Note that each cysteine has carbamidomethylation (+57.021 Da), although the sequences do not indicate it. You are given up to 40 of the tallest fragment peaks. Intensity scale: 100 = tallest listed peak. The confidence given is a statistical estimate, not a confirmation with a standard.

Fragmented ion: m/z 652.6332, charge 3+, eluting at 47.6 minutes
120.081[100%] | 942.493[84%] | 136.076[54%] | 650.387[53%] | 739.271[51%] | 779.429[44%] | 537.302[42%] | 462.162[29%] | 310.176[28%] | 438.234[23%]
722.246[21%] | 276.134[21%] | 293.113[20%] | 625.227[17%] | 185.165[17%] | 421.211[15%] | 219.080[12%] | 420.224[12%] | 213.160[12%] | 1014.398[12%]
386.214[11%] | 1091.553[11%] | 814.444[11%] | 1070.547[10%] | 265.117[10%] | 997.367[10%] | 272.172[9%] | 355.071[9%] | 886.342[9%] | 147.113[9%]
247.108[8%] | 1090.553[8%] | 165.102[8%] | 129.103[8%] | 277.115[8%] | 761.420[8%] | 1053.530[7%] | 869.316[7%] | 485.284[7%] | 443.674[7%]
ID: M(ox)ANEYNFQYELVQYK (99%)
Mods: oxidation on M1
Chemical formula: C89H126N20O28S
Monoisotopic mass: 1954.8771 Da
Organism: Homo sapiens
Observed mass: 1954.878 Da
Fragment ions:
120.081[100%] = imm F | 942.493[84%] = y7 | 136.076[54%] = imm Y | 650.387[53%] = y5 | 739.271[51%] = b6 | 779.429[44%] = y6 | 537.302[42%] = y4 | 462.162[29%] = b4 | 310.176[28%] = y2 | 438.234[23%] = y3
722.246[21%] = b6-NH3 | 276.134[21%] = FQ internal | 293.113[20%] = EY internal | 625.227[17%] = b5 | 185.165[17%] = LV-CO internal | 421.211[15%] = y3-NH3 | 219.080[12%] = b2 | 420.224[12%] = y3-H2O | 213.160[12%] = LV internal | 1014.398[12%] = b8
386.214[11%] = n/a | 1091.553[11%] = n/a | 814.444[11%] = n/a | 1070.547[10%] = y8 | 265.117[10%] = EY-CO internal | 997.367[10%] = b8-NH3 | 272.172[9%] = n/a | 355.071[9%] = n/a | 886.342[9%] = b7 | 147.113[9%] = y1
247.108[8%] = n/a | 1090.553[8%] = n/a | 165.102[8%] = n/a | 129.103[8%] = y1-H2O | 277.115[8%] = n/a | 761.420[8%] = y6-H2O | 1053.530[7%] = y8-NH3 | 869.316[7%] = b7-NH3 | 485.284[7%] = n/a | 443.674[7%] = n/a

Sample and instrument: Species: Homo sapiens. Method used for fragmentation: HCD.